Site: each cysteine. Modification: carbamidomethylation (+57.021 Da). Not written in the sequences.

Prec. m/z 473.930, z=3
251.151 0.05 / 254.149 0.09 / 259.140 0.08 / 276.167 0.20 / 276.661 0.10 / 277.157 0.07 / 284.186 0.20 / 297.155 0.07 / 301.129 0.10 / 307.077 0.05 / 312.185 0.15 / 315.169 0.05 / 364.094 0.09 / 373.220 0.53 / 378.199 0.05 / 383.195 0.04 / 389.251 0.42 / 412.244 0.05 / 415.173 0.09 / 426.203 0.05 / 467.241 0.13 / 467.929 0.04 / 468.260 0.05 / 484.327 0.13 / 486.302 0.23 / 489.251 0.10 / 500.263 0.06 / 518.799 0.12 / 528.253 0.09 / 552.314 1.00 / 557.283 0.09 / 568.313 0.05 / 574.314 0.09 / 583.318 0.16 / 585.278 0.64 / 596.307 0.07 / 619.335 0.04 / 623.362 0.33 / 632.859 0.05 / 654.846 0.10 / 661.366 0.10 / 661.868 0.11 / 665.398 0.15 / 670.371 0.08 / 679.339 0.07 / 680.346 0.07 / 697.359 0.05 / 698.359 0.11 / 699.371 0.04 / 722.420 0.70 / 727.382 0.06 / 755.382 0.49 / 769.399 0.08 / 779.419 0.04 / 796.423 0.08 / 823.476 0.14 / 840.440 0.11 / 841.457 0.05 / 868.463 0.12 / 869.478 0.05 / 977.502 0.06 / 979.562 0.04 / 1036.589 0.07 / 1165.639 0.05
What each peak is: {"552.31": "y4", "722.42": "y6", "585.28": "b6", "755.38": "b8", "389.25": "y3", "276.17": "y2", "665.40": "y5", "868.46": "b9", "698.36": "b7", "276.66": "y4²⁺", "301.13": "b2", "415.17": "b4", "557.28": "a6", "528.25": "b5", "670.37": "a7", "259.14": "y2-NH3", "680.35": "b7-H2O", "500.26": "a5", "468.26": "precursor-H2O³⁺+i", "378.20": "b8²⁺", "632.86": "y12-H2O²⁺", "467.93": "precursor-H2O³⁺"}
Proposed peptides:
1. HYGGLGLGLYITR, near certain, 99%
Calculated monoisotopic mass: 1418.7670 Da
Share of listed intensity explained: 53%
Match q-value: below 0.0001
Neutral mass: 1418.768 Da

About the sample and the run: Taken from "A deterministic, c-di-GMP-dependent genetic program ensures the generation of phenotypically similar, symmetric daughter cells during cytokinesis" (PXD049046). Sample from Myxococcus xanthus. Recorded for this sample: material: cells; treatment: biotin 100 µM and cephalexin 35 µg/ml; time: 4 h; medium: 1% CTT liquid medium; extract: streptavidin enrichment of biotinylated proteins, on-bead tryptic digest. Protease: trypsin. Tandem mass spectra were obtained on Orbitrap Exploris 480 by means of HCD fragmentation.